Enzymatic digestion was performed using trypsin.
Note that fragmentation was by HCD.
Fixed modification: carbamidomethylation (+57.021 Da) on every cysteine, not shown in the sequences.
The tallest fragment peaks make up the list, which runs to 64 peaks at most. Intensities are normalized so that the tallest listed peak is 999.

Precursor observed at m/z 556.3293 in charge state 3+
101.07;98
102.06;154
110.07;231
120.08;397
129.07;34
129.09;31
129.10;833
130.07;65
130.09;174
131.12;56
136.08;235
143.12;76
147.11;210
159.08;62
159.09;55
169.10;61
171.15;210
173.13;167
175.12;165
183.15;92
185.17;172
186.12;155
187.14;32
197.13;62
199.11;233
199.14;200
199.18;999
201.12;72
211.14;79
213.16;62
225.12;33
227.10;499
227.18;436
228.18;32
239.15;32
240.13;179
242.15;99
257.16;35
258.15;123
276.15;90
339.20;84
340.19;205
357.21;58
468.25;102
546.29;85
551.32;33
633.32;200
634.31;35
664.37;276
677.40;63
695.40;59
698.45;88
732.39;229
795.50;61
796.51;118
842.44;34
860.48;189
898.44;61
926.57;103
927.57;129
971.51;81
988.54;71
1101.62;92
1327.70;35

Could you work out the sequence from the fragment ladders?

Precursor m/z 556.3293, charge 3+, neutral mass 1665.966 Da.

In the y series, reading runs from the C-terminus and begins at water plus a proton (19.018):
y1 147.11: +128.09 = K
y2 276.15: +129.04 = E
y? 546.29: +270.14 = possibly N + R (order not shown)
y? 633.32: +87.03 = S
y? 732.39: +99.07 = V
y? 860.48: +128.09 = K
y? 988.54: +128.06 = Q
y? 1101.62: +113.08 = L/I
y? 1327.70: +226.08 = possibly E + P (order not shown)
The last y ion falls 339.27 short of MH+, which corresponds to a stretch that the mass alone does not identify

The steps fix [339.27][226.08]LQKVS[270.14]EK, where a mass stands for residues that they leave open. L = Leu or Ile.

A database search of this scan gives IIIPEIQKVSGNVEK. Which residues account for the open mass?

339.27 = III (calculated 339.252)
226.08 = PE (calculated 226.095)
270.14 = GNV (calculated 270.133)
Its calculated mass is 1665.967 Da, and the precursor gives 1665.966.

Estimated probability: 0.99
Peaks accounted for: imm(Q) at 101.07, imm(E) at 102.06, y1-H2O at 129.10, y1-NH3 at 130.09, y1 at 147.11, a2 at 199.18, b2 at 227.18, y2-H2O at 258.15, y2 at 276.15, int IPE at 340.19, y3-H2O at 357.21, int PEIQ at 468.25, y5 at 546.29, y10++ at 551.32, y6 at 633.32, y12++ at 664.37, int PEIQKV at 695.40, y7 at 732.39, y8 at 860.48, y9-NH3 at 971.51, y9 at 988.54, y10 at 1101.62, y12 at 1327.70